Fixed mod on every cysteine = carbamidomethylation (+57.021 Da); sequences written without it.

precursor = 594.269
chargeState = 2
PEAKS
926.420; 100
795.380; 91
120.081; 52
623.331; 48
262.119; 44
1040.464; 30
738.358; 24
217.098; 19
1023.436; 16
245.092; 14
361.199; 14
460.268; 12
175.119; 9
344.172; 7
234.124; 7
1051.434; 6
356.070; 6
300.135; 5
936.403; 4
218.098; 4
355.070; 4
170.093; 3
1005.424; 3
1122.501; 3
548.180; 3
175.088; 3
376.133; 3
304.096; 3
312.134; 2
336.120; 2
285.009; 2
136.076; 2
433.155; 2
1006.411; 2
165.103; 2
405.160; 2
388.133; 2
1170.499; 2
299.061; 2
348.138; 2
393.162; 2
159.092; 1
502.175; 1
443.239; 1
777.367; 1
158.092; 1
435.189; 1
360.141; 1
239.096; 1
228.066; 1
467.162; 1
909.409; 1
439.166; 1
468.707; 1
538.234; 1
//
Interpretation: FNMGDYVWR
Conf.: very strong
PTMs: none | Formula: C55H74N14O14S | Explained intensity: 85% | Stretches of unproven order: none
Assigned peaks: 926.420 -> y(7), 795.380 -> y(6), 120.081 -> Imm-F, 623.331 -> y(4), 262.119 -> b(2), 1040.464 -> y(8), 738.358 -> y(5), 1023.436 -> y(8)-NH3, 245.092 -> b(2)-NH3, 361.199 -> y(2), 460.268 -> y(3), 175.119 -> y(1), 344.172 -> y(2)-NH3, 234.124 -> a(2), 548.180 -> b(5)-NH3, 376.133 -> b(3)-NH3, 304.096 -> int(MGD), 336.120 -> int(GDY), 136.076 -> Imm-Y, 433.155 -> b(4)-NH3, 393.162 -> b(3), 159.092 -> Imm-W, 443.239 -> y(3)-NH3, 777.367 -> y(6)-H2O, 158.092 -> y(1)-NH3, 435.189 -> int(GDYV), 467.162 -> int(MGDY)

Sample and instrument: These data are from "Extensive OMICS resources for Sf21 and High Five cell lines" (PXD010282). Organisms in this study: Spodoptera frugiperda and Trichoplusia ni. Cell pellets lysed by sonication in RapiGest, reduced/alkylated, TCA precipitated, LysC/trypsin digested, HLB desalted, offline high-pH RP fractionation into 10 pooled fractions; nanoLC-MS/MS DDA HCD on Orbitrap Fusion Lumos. Experimental condition: strain: High Five; material: cells; extract: tryptic peptides, high pH reversed-phase prefractionated; method: MaxQuant Andromeda peak list, HCD FTMS. Cleaved with trypsin. Fragment m/z values are singly charged equivalents where a charge could be assigned, and as recorded otherwise.